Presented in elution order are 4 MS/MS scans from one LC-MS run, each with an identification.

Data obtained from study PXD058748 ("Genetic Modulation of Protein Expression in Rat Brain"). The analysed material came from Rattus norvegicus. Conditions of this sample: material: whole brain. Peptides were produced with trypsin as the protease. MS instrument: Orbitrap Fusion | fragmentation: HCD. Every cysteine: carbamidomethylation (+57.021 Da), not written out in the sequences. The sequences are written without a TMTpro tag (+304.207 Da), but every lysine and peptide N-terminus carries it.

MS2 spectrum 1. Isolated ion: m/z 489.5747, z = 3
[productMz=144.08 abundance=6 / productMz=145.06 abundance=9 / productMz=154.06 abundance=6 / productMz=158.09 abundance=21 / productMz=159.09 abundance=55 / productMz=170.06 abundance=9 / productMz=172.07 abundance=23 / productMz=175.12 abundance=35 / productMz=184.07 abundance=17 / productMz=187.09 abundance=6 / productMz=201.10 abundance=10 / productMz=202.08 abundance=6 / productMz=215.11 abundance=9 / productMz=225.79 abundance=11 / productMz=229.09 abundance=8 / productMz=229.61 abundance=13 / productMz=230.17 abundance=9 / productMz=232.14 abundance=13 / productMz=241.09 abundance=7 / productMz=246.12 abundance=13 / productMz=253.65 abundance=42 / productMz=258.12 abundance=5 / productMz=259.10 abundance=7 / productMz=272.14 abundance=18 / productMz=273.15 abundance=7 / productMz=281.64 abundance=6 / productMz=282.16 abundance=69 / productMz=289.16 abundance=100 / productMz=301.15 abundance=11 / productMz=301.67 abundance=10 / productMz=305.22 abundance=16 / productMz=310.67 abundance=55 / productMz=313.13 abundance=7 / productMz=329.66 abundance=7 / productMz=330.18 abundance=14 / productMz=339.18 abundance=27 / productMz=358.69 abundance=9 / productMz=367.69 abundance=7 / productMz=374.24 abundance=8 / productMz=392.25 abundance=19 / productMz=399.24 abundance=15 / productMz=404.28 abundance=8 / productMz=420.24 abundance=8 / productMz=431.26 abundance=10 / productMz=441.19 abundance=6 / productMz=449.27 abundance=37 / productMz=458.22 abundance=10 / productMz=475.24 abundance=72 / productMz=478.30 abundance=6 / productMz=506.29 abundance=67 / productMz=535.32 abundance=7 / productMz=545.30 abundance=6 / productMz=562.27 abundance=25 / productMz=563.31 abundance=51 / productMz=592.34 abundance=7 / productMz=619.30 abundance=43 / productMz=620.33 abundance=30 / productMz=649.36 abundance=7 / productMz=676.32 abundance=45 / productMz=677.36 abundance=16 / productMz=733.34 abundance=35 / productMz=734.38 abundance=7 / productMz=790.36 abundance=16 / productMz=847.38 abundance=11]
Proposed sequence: SGGGGGGGGGSWGGR
Estimated confidence: confident
Neutral mass: 1465.702 Da
Order not shown by the fragments: none
Identified fragments:
145.06,int GS
158.09,y1-NH3+
159.09,imm. W
172.07,int GGG
175.12,y1+
184.07,int GGS-H2O
202.08,int GGS
215.11,y2-NH3+
229.09,int GGGG
229.61,y4-NH3++
232.14,y2+
259.10,int GGGS
272.14,y3-NH3+
281.64,y5++
289.16,y3+
301.15,y6-H2O++
305.22,whole tag
329.66,y7-H2O++
392.25,b1+
431.26,b2-H2O+
449.27,b2+
458.22,y4-NH3+
475.24,y4+
478.30,a3+
506.29,b3+
535.32,a4+
545.30,b4-H2O+
562.27,y5+
563.31,b4+
592.34,a5+
619.30,y6+
620.33,b5+
649.36,a6+
676.32,y7+
677.36,b6+
733.34,y8+
734.38,b7+
790.36,y9+
847.38,y10+

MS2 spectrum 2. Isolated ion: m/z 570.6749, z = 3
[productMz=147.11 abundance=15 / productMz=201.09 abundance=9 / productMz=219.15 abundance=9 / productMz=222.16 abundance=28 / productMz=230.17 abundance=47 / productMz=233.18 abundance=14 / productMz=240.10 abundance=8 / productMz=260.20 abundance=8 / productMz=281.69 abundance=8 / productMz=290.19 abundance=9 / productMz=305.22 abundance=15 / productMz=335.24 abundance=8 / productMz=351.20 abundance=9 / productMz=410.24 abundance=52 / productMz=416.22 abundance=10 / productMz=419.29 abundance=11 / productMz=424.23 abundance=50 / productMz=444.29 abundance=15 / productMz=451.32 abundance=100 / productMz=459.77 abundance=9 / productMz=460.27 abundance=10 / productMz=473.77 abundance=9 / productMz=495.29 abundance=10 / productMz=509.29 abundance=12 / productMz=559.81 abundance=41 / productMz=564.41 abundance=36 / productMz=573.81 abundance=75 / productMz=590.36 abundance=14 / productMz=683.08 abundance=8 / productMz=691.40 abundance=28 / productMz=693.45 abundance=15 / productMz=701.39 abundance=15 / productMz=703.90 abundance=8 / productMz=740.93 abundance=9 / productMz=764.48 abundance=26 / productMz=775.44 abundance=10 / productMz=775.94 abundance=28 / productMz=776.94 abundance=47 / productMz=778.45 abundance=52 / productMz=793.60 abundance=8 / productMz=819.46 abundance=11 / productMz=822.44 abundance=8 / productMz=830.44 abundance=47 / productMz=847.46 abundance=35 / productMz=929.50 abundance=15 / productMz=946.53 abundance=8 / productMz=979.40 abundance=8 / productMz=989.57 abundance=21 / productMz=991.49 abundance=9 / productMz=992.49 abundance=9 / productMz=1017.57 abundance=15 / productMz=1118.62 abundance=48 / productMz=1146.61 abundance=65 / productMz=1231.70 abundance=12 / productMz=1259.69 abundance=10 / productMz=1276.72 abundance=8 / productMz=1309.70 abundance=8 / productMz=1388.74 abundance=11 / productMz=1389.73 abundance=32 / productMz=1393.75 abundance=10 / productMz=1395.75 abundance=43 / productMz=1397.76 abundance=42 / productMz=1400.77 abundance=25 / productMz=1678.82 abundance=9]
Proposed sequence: REQEVAELK
Estimated confidence: confident
Neutral mass: 1709.003 Da
Order not shown by the fragments: R1-E2, Q3-E4
Identified fragments:
201.09,int AE
305.22,whole tag
351.20,b3-NH3++
424.23,b4++
451.32,y1+
473.77,b5++
509.29,b6++
564.41,y2+
573.81,b7++
590.36,b2+
693.45,y3+
701.39,b3-NH3+
764.48,y4+
819.46,a4+
830.44,b4-NH3+
847.46,b4+
929.50,b5-NH3+
946.53,b5+
989.57,a6+
1017.57,b6+
1118.62,a7+
1146.61,b7+
1231.70,y8-H2O+
1259.69,b8+

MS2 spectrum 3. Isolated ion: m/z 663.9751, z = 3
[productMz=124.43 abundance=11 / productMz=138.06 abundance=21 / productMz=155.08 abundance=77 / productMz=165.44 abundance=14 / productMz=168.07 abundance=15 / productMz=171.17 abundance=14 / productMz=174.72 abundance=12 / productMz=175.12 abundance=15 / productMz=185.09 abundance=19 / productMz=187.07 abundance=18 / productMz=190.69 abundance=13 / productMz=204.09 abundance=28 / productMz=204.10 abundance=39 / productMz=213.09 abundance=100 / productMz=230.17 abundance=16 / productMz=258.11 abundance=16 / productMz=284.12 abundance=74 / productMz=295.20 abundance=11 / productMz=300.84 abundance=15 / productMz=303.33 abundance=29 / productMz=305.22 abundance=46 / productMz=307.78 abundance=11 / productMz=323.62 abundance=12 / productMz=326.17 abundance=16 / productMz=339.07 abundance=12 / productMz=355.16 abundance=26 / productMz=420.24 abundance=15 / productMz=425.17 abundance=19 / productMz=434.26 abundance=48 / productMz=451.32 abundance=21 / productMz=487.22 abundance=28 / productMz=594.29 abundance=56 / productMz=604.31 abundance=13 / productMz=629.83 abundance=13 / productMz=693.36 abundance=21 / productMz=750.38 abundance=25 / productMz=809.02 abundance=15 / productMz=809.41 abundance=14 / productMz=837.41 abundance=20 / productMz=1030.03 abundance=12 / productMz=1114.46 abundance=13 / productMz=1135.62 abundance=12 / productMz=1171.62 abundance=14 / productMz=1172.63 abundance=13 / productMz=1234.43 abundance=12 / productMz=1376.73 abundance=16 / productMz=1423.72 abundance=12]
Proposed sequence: ECVGSPDPDLEPGEAN
Estimated confidence: probable
Neutral mass: 1988.903 Da
Order not shown by the fragments: P6-E11, P12-E14, A15-N16
Identified fragments:
187.07,y2-NH3+
204.10,y2+
258.11,int GEA
284.12,int EPG
305.22,whole tag
326.17,int PDL
355.16,int PGEA
425.17,int PDPD
434.26,b1+
487.22,y5+
594.29,b2+
693.36,b3+
750.38,b4+
809.41,a5+
837.41,b5+

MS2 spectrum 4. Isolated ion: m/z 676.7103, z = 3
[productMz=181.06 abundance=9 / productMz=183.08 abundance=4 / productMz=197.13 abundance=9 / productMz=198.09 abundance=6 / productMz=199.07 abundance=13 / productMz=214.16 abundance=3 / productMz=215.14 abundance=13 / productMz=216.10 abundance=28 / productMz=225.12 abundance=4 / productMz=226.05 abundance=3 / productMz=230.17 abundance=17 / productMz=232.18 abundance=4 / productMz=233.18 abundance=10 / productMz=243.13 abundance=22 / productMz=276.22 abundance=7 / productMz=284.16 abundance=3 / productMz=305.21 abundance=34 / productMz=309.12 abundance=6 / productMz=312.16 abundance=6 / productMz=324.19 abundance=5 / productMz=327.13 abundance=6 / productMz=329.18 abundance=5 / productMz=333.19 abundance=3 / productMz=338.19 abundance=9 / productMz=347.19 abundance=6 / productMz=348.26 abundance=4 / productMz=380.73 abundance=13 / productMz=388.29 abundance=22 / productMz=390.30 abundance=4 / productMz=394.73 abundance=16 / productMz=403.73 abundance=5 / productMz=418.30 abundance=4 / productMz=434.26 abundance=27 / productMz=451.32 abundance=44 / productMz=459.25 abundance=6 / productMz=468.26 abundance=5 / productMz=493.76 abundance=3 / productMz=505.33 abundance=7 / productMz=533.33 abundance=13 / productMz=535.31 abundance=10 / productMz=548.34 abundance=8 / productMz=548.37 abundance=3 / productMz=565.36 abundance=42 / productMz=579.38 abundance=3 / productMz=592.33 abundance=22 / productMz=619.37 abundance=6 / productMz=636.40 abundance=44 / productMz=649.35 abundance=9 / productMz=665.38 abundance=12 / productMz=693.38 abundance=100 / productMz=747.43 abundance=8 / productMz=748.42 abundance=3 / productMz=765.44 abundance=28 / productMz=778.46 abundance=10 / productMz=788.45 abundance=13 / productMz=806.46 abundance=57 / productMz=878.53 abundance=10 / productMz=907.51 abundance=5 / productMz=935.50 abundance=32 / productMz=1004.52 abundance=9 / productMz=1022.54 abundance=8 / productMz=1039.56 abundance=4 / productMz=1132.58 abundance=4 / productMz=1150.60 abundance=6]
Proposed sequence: ETGTLESQLEANK
Estimated confidence: confident
Neutral mass: 2027.109 Da
Order not shown by the fragments: none
Identified fragments:
197.13,int TL-H2O
198.09,int SQ-H2O
215.14,int TL
216.10,int SQ
225.12,int LE-H2O
243.13,int LE
305.21,whole tag
329.18,int SQL
434.26,b1+
451.32,y1+
535.31,b2+
548.34,y2-NH3+
565.36,y2+
592.33,b3+
619.37,y3-NH3+
636.40,y3+
665.38,a4+
693.38,b4+
747.43,y4-H2O+
748.42,y4-NH3+
765.44,y4+
778.46,a5+
788.45,b5-H2O+
806.46,b5+
878.53,y5+
907.51,a6+
935.50,b6+
1004.52,b7-H2O+
1022.54,b7+
1132.58,b8-H2O+
1150.60,b8+